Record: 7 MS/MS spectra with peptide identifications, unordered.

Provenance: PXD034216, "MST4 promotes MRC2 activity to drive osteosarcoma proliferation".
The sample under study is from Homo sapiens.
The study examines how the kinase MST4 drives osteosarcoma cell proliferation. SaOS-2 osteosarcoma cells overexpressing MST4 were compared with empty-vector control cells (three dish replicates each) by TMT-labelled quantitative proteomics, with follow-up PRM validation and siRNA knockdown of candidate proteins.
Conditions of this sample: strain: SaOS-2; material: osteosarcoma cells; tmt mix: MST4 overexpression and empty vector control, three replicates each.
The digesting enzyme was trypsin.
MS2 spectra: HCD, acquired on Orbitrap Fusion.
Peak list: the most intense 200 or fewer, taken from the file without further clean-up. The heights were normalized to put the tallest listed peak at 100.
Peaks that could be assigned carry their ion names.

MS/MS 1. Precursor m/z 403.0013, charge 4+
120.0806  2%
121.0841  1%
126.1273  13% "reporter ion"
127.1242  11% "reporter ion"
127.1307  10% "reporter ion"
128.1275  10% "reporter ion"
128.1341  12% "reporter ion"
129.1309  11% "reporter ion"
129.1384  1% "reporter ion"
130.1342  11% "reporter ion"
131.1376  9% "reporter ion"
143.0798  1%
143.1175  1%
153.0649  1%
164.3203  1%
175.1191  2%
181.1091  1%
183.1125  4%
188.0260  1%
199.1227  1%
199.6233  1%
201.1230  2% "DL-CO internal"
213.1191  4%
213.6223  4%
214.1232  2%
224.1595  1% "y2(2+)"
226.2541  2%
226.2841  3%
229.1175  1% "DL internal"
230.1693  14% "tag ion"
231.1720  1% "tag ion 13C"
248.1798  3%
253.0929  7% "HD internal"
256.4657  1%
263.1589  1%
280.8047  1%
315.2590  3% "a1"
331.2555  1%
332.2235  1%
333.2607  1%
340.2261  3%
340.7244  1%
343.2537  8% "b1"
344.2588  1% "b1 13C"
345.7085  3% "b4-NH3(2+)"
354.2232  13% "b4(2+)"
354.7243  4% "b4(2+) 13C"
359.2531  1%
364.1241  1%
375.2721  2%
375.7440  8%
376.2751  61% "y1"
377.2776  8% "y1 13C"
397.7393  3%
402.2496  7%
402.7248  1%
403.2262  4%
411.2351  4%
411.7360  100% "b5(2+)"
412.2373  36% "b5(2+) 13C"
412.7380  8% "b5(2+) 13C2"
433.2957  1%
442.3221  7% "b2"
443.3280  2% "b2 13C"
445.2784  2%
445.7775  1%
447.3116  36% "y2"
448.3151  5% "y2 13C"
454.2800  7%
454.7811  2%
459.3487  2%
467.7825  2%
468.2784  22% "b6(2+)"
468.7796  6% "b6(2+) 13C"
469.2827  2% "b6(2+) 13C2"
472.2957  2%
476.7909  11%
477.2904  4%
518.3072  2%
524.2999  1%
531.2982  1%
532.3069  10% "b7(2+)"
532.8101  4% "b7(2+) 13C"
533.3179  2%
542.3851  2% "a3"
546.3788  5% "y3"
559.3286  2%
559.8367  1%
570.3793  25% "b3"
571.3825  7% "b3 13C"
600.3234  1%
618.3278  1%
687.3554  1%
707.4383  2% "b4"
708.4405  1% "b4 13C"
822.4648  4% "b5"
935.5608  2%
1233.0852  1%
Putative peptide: [TMT6plex]-LVQHDLQVAK[TMT6plex], 99%

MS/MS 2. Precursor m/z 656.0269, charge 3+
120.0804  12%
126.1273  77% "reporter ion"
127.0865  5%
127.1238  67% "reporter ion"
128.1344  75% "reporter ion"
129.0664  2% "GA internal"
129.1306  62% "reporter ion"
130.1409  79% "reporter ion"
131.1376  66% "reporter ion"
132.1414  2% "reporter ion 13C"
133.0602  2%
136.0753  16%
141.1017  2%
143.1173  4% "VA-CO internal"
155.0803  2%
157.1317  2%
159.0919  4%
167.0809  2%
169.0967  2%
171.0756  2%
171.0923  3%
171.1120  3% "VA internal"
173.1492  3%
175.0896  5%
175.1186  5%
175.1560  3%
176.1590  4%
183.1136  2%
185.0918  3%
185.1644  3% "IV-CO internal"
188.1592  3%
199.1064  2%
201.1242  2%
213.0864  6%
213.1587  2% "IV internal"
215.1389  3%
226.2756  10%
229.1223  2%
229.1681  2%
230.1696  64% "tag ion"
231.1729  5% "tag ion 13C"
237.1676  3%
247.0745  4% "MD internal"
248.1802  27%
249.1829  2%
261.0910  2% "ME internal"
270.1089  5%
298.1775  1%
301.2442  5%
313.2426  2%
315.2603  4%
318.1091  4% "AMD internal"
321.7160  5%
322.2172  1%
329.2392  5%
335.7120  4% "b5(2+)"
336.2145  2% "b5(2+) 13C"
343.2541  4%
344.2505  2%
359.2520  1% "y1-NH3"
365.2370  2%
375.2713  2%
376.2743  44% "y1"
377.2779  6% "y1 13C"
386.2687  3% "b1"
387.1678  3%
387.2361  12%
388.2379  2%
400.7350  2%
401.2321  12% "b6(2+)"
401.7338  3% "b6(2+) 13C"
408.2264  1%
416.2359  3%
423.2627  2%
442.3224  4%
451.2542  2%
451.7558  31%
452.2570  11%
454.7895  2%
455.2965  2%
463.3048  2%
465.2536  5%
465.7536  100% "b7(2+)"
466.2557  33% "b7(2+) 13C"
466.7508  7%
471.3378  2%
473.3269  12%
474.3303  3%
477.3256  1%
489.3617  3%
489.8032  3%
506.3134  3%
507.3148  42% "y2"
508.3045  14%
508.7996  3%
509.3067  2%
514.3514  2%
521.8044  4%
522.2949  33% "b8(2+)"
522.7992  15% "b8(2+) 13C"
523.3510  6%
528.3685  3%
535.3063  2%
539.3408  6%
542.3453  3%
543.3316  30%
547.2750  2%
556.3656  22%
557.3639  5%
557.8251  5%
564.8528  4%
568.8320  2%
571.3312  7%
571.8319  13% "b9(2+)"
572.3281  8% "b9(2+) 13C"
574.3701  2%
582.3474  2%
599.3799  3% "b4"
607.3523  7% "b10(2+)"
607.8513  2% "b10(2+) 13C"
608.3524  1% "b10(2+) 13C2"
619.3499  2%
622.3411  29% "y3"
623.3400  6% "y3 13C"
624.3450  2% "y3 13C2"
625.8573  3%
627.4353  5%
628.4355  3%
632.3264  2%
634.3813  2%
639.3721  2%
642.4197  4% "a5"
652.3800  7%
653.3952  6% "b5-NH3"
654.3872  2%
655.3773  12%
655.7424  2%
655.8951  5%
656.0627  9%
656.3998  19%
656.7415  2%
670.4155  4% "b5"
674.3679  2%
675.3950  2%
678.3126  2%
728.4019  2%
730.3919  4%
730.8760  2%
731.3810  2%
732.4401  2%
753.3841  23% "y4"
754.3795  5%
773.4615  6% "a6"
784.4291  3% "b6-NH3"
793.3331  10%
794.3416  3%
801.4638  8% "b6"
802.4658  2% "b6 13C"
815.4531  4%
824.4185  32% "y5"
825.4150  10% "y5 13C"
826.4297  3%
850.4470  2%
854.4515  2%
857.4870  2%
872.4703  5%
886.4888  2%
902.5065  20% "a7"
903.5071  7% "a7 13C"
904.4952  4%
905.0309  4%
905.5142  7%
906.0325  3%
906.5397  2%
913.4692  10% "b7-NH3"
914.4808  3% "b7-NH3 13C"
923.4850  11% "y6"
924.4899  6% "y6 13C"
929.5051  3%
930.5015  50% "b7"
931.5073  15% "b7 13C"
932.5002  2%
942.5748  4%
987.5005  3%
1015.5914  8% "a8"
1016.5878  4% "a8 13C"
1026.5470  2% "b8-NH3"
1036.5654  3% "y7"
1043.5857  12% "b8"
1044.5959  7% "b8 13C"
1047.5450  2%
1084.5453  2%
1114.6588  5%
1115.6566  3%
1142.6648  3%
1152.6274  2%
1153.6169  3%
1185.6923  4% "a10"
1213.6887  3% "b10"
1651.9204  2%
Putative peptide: [TMT6plex]-RGVGAMEIVAMDMK[TMT6plex], 99%

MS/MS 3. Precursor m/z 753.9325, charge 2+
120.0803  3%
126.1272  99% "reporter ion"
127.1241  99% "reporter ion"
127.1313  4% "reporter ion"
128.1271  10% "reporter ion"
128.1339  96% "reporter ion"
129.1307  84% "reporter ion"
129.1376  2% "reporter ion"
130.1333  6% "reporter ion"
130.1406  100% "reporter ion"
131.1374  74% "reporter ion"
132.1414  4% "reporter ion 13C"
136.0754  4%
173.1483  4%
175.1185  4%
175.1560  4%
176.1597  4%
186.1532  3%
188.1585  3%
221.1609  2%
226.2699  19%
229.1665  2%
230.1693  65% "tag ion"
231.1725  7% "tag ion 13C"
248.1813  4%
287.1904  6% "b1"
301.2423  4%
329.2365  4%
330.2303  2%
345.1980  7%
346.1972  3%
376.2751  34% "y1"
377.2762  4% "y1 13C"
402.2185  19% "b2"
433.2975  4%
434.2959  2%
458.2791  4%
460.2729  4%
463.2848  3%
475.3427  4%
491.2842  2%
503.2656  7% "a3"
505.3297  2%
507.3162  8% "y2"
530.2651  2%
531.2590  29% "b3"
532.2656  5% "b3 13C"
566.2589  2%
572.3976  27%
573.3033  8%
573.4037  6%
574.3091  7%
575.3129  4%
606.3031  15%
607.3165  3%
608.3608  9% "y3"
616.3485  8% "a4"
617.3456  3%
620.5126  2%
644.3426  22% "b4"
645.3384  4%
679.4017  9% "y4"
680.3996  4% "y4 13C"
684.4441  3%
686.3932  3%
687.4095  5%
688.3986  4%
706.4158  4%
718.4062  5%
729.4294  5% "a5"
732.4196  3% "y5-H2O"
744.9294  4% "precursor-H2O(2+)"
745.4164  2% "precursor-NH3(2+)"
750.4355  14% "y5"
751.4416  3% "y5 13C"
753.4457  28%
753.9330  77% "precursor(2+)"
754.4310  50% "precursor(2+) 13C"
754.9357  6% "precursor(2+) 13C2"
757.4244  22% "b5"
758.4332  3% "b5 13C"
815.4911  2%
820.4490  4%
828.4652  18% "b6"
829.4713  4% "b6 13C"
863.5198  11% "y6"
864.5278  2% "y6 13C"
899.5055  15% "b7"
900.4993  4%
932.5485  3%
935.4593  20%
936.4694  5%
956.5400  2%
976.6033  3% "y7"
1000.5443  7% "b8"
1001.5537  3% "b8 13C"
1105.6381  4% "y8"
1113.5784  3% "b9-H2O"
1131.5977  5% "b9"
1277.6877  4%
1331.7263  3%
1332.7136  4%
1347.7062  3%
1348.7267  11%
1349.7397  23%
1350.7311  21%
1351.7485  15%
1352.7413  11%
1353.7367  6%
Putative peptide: [TMT6plex]-GDEILAATMK[TMT6plex], 99%

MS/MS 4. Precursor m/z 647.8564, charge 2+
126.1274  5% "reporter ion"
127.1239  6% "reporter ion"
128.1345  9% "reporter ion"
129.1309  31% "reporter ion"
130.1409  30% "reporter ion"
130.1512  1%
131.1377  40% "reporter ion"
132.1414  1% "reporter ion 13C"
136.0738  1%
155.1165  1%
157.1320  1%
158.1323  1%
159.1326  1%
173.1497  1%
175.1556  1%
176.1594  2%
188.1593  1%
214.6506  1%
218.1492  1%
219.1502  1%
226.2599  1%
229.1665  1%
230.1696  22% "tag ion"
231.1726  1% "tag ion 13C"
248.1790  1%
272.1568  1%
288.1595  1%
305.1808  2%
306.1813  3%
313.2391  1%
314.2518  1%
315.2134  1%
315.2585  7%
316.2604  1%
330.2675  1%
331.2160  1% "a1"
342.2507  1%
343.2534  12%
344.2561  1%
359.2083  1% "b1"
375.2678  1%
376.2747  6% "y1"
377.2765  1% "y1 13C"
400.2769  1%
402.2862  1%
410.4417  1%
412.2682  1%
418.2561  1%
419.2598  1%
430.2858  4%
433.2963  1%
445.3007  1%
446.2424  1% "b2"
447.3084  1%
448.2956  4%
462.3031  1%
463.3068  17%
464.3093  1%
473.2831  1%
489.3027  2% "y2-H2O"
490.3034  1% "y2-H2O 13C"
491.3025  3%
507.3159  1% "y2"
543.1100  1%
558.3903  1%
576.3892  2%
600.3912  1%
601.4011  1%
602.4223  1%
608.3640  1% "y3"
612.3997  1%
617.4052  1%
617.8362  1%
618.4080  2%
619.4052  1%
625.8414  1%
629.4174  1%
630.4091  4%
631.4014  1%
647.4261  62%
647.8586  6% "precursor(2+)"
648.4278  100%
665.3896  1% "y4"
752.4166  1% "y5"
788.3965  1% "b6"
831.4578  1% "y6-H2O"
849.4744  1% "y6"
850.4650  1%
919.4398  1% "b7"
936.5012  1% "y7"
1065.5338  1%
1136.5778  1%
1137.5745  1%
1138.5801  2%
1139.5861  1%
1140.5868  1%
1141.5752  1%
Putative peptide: [TMT6plex]-ESPSGTMK[TMT6plex], 90%

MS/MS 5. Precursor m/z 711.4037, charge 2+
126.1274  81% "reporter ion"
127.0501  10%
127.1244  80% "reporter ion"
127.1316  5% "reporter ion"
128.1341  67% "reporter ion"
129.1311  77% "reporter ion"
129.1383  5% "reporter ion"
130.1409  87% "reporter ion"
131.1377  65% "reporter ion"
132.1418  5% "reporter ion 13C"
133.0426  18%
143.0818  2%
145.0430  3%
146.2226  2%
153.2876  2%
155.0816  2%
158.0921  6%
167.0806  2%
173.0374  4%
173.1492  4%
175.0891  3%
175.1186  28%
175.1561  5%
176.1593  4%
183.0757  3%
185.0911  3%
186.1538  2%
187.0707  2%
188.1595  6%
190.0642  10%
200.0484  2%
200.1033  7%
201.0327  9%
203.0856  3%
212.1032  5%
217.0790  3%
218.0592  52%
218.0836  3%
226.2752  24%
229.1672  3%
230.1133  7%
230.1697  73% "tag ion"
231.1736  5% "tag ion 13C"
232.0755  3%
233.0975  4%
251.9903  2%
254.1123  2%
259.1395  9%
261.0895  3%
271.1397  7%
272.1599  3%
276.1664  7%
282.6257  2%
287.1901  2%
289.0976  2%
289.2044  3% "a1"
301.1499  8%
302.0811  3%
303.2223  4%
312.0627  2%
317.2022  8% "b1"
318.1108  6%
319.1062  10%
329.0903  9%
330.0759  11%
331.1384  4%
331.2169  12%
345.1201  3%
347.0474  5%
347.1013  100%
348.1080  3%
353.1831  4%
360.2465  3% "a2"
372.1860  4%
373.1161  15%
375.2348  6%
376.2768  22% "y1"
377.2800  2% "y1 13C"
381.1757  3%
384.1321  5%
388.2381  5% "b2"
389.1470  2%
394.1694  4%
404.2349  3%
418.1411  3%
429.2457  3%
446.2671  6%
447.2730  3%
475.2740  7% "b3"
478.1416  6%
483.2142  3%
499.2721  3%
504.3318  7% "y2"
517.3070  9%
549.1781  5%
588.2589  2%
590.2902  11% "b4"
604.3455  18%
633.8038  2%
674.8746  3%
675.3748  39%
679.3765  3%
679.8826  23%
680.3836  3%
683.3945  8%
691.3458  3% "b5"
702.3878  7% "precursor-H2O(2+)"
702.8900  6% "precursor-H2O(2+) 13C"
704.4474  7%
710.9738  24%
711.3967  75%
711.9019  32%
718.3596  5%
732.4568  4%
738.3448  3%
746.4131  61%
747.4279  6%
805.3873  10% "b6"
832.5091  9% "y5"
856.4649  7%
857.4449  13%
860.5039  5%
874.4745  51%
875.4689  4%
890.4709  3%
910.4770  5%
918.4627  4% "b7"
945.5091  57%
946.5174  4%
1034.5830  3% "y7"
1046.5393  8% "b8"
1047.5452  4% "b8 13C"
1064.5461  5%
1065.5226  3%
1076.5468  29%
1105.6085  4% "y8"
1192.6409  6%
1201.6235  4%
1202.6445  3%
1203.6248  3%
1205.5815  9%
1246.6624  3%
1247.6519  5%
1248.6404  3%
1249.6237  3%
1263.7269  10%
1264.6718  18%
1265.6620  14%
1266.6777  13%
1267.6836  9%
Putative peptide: [TMT6plex]-SASDTNLQK[TMT6plex], 90%

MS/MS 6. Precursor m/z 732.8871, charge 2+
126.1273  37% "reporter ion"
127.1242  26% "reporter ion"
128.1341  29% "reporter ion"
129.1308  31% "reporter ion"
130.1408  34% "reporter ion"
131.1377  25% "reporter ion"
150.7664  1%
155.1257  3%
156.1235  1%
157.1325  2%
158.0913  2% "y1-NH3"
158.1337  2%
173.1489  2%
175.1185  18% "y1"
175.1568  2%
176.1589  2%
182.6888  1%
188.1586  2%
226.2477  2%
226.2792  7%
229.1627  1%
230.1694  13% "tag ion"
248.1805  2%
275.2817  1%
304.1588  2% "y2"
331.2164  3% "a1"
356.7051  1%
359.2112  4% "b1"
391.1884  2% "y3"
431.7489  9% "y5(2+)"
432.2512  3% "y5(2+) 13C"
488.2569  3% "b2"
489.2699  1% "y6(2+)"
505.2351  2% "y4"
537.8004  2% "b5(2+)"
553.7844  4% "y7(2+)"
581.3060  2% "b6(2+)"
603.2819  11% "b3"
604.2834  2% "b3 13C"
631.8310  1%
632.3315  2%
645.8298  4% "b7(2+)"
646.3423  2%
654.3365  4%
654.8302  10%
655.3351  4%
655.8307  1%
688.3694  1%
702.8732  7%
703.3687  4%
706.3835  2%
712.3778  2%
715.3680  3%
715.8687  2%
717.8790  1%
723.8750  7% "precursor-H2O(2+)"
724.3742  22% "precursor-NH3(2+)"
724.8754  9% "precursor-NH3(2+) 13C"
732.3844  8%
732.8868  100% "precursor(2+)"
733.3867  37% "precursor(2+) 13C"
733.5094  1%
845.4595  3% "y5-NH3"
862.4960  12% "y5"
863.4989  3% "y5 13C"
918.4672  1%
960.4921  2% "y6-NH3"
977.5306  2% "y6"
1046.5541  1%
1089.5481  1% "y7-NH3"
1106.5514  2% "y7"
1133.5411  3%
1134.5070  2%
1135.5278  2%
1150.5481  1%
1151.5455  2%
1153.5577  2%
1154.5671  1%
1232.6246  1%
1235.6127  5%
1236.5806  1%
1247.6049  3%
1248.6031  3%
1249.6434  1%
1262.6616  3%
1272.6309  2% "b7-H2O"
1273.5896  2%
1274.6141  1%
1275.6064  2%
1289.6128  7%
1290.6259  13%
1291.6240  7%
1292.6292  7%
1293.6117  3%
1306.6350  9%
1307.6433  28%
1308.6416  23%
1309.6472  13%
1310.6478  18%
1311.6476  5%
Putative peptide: [TMT6plex]-EEDK[TMT6plex]NSER, 99%

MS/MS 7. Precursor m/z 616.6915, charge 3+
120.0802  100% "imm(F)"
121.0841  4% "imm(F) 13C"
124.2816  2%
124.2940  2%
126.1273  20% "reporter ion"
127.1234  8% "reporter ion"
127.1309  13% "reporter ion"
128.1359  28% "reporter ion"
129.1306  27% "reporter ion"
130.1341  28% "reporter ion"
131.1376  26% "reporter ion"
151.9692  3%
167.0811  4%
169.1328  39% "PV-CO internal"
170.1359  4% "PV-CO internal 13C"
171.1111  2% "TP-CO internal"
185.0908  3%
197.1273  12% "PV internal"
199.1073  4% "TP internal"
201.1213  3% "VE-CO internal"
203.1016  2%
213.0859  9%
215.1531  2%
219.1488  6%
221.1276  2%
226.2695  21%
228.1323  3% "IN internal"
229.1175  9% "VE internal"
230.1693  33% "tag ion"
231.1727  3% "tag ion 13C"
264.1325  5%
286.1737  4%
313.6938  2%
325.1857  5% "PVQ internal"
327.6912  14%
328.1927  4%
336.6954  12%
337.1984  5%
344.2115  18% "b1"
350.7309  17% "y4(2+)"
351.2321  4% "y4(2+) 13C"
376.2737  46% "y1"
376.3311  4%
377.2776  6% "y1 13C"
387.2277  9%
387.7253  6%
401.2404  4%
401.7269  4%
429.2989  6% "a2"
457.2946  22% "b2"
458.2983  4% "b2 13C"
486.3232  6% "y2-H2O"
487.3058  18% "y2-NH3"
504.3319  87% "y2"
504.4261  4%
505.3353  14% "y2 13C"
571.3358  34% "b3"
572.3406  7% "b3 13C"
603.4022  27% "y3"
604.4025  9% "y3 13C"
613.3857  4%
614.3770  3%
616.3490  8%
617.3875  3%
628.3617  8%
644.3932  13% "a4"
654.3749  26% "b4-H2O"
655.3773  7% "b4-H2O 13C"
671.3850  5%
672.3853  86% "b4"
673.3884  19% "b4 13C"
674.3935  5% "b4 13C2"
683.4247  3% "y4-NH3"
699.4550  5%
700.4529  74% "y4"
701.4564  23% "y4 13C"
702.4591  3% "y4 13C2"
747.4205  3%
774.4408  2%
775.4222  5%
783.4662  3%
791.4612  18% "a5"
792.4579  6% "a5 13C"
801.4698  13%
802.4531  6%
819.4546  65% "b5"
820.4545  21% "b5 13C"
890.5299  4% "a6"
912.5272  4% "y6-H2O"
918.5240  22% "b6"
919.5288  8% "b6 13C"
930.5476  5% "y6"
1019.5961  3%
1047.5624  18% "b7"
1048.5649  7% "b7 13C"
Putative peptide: [TMT6plex]-NINTFVETPVQK[TMT6plex], 99%